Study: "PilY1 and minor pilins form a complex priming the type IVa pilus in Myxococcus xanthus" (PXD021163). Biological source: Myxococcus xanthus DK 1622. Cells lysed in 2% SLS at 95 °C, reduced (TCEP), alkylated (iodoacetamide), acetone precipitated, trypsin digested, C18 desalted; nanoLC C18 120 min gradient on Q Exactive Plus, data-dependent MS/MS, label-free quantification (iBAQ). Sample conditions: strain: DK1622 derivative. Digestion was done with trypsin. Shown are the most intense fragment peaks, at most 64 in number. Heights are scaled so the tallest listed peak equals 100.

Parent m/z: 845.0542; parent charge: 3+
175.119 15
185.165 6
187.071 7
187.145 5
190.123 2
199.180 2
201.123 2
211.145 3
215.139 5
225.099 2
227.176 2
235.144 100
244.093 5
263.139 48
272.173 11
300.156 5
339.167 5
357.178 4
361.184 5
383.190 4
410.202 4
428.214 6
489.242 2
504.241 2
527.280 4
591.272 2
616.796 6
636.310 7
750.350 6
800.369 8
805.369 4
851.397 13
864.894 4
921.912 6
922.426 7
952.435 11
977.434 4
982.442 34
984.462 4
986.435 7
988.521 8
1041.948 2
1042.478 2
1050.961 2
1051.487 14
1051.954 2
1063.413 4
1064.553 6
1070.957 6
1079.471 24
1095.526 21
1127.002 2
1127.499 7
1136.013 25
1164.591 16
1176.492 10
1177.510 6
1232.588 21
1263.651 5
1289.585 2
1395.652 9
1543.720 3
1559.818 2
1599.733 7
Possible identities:
* YVLGEENEGFYHIMTNFQGER | 0.99
Calculated monoisotopic mass: 2532.1380 Da
Error: +1.1 ppm
Cleavages seen: 17 of 20
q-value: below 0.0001
Protein: Acyl-CoA dehydrogenase (MXAN_2969, Q1D845)
Residues: 223-243
Observed mass: 2532.141 Da
Peak labels:
  175.12 y1
  361.18 y3
  489.24 y4
  636.31 y5
  750.35 y6
  851.40 y7
  982.44 y8
  1095.53 y9
  1232.59 y10
  616.80 y10^2+
  1395.65 y11
  1599.73 y13
  800.37 y13^2+
  864.89 y14^2+
  921.91 y15^2+
  986.44 y16^2+
  1050.96 y17^2+
  1079.47 y18^2+
  1136.01 y19^2+
  263.14 b2
  805.37 b7
  977.43 y16-H2O^2+
  1041.95 y17-H2O^2+
  1070.96 y18-NH3^2+
  1127.00 y19-H2O^2+
  1127.50 y19-NH3^2+
  235.14 a2
  187.07 GE internal
  244.09 EN internal
  300.16 LGE internal
Further peaks fit a co-eluting peptide: EINAVIVFDVSGEGGGK (2+, m/z 845.94): b3 357.18, b4 428.21, y6 504.24, b5 527.28, y7 591.27, y10 952.44, y12 1164.59, y13 1263.65